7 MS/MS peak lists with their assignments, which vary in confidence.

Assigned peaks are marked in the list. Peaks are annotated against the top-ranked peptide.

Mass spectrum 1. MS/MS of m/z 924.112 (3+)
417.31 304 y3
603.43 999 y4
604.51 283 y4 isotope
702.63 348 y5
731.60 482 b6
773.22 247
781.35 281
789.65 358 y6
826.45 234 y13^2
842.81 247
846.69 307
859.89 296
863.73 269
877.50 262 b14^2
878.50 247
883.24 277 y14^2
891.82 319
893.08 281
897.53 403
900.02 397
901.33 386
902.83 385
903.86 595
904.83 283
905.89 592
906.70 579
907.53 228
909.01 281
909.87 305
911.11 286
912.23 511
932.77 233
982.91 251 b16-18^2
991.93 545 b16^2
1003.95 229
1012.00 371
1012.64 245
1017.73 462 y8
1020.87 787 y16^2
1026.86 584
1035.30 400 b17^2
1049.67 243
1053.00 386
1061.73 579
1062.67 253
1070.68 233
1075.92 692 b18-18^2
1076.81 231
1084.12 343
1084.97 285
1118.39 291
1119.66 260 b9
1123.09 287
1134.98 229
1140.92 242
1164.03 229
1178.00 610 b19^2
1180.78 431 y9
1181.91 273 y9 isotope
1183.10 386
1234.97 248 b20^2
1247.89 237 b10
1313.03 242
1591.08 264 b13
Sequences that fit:
1. ELEFLVQM[Oxidation]LQEDVYNNSVWNQR, 99%
Bonds covered: 11 of 21

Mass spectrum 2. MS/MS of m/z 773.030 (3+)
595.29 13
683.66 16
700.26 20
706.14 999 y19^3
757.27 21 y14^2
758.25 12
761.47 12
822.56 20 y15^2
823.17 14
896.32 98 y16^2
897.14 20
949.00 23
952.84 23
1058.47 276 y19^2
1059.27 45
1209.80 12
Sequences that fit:
1. AMPNIFMFRPADGNETAGSYK, 90%
Bonds covered: 4 of 20

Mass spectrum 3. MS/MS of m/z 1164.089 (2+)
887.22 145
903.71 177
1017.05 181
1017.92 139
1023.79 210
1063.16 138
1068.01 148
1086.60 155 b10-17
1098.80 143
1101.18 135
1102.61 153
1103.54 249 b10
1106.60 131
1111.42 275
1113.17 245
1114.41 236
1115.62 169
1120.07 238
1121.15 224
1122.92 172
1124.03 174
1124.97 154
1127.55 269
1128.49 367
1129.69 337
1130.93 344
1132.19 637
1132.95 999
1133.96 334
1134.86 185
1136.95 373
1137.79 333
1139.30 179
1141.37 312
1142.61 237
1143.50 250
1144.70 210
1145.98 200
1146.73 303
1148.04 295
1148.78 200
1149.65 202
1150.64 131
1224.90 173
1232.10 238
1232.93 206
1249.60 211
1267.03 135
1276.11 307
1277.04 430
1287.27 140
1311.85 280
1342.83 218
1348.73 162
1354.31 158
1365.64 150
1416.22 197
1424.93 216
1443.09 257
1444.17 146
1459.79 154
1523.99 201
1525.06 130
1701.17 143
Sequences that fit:
1. KDLYGNIVLSGGSTM[Oxidation]FPGIADR, 60%

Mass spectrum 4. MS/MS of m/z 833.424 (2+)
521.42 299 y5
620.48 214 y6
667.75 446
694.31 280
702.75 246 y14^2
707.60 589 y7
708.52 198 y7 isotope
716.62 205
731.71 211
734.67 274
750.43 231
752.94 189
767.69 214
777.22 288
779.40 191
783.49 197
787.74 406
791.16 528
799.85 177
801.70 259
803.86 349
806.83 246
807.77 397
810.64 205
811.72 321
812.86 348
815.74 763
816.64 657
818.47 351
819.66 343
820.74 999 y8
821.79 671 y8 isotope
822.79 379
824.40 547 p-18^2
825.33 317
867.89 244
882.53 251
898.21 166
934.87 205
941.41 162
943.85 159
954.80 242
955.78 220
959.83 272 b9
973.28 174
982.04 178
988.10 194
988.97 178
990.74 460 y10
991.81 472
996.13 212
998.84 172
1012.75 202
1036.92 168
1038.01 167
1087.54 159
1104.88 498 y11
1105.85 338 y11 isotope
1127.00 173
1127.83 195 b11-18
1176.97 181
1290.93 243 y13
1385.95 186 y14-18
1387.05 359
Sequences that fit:
1. FDIDANGILSVSATDK, 99%
Bonds covered: 8 of 15

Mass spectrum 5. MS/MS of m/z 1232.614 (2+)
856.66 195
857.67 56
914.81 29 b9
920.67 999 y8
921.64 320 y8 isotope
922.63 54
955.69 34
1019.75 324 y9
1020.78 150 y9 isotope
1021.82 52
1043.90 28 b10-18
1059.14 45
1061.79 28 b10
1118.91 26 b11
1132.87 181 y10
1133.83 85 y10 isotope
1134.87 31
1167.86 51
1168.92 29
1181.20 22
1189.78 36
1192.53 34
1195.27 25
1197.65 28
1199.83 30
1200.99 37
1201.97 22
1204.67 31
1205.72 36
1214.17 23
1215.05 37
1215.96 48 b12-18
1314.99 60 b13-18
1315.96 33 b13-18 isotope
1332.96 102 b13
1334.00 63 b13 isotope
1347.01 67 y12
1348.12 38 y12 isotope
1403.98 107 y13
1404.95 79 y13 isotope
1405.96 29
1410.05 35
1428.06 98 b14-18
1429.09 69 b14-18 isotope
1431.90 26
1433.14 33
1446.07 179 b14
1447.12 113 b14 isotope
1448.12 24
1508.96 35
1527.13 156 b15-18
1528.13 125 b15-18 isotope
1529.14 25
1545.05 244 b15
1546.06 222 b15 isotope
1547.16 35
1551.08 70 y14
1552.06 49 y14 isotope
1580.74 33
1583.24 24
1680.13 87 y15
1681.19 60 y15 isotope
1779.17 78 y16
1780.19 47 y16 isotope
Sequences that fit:
1. LGSEVTVVEFGDVIVPSM[Oxidation]DAEVR, 90%
Bonds covered: 8 of 22

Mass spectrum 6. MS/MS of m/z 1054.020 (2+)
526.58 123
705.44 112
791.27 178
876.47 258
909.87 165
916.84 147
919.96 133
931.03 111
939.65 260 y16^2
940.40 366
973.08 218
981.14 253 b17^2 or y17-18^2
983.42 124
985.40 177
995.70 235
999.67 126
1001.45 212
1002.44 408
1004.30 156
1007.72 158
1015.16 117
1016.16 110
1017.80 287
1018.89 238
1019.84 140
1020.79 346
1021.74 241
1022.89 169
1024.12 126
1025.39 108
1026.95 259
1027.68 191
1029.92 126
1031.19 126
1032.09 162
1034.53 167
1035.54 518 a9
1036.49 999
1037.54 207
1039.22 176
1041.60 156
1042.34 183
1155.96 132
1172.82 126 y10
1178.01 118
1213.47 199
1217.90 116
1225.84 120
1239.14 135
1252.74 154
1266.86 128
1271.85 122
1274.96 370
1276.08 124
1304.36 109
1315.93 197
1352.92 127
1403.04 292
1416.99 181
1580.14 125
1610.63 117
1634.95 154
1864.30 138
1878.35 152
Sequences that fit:
1. KTPNSYMLQQFENPANPK, 90%
Bonds covered: 2 of 17

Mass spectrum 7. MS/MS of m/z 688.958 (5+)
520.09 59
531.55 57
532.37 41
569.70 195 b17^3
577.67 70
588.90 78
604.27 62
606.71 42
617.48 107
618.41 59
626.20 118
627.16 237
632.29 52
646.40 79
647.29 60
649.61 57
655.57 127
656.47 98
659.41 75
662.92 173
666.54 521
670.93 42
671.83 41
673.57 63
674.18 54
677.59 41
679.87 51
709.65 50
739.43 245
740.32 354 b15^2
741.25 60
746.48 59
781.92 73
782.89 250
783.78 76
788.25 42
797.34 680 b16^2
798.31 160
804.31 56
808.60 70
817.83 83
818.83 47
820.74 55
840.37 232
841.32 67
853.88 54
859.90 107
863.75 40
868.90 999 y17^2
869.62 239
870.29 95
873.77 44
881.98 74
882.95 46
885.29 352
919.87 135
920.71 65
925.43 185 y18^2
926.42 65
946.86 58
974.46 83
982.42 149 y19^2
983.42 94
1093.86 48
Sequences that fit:
1. DPPGVHGVHDAAVLLNLGDSITTDHISPAGSIHK, 90%
Bonds covered: 3 of 33

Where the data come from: Sampled organism(s): Selaginella moellendorffii. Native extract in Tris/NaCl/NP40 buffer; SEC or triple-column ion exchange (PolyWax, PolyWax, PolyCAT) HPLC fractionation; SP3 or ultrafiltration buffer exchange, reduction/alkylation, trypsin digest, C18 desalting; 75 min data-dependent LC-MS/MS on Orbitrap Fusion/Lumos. The protein sample was treated with trypsin for digestion. Recorded on Orbitrap Fusion Lumos. MS2 resolution: low (0.5 m/z tolerance).